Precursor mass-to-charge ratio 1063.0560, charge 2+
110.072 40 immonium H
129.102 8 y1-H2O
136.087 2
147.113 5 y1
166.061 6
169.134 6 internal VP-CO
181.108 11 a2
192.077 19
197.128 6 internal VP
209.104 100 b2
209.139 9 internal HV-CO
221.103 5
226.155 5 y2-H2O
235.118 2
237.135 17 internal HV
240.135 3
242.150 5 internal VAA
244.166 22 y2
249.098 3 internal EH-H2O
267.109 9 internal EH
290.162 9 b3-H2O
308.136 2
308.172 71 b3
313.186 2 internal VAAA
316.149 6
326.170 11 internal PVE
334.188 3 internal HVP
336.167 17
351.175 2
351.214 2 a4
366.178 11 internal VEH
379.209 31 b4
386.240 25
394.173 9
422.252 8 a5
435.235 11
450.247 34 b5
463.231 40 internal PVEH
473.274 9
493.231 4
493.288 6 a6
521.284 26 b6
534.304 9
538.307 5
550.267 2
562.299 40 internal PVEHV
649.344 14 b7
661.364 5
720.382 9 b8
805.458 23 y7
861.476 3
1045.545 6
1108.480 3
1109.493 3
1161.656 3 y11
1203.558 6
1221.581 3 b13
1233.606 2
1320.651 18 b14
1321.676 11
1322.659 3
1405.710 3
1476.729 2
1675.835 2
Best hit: AHVAAAQAEDGSLVPVEHVPK
Reliability: high
Modifications: none; Formula: C93H149N27O30; Theoretical neutral mass: 2124.0964 Da; Intensity explained: 77%; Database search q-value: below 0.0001; From protein: STF2-like protein (NCU04314, Q7S7L2); Neutral mass: 2124.097 Da

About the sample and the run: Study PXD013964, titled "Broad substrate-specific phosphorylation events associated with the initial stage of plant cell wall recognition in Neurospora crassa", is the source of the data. The sample material stems from Neurospora crassa. Conditions of this sample: strain: FGSC 2489; genotype: wild type; medium: Vogel's salts, pre-grown on 2% sucrose; treatment: D-galacturonic acid + L-rhamnose; dose: 1 mM each; time: 2 minute. The proteins were cleaved with trypsin. Acquired on Q Exactive.